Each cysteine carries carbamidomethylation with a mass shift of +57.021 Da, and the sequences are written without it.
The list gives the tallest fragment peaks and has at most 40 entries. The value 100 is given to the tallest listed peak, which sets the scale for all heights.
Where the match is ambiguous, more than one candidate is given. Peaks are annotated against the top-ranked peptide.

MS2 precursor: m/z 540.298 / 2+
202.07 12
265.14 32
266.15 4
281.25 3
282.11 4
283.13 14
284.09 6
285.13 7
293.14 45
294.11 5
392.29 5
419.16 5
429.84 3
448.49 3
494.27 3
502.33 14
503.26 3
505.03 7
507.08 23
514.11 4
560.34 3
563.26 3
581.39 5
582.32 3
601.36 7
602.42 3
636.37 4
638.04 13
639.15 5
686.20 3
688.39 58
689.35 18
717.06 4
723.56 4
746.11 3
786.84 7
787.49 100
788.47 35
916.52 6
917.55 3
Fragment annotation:
787.49: y7+
688.39: y6+
293.14: b2+
788.47: y7+ M+1
265.14: a2+
689.35: y6+ M+1
502.33: y4+
601.36: y5+
916.52: y8+
392.29: b3+
917.55: y8+ M+1
602.42: y5+ M+1
560.34: b5-H2O+
503.26: y4+ M+1
Putative IDs:
- YEVSVYALK[Label:13C(6)15N(2)] [near certain]
Formula: C45[13C]6H78N8[15N]2O15
Bonds covered: 5 of 8
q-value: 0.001
Source protein: Fibronectin (FN1, P02751)
Residues: 1879-1887
Protein's organism: Homo sapiens
Measured neutral mass: 1078.581 Da
Residues whose order the peaks leave open: Y6-K9

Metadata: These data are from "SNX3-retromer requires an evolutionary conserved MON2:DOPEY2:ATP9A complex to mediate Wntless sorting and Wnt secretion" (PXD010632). This one is from Homo sapiens. Sample conditions: strain: RPE-1; material: cell lysate; extract: GFP nanotrap immunoprecipitation; silac channels: GFP (light), GFP-SNX3 (medium), GFP-SNX12 (heavy). Proteolysis: trypsin. Mass spectrometer LTQ Orbitrap Velos, fragmentation CID. Low-resolution MS/MS; allow 0.5 m/z on fragment masses.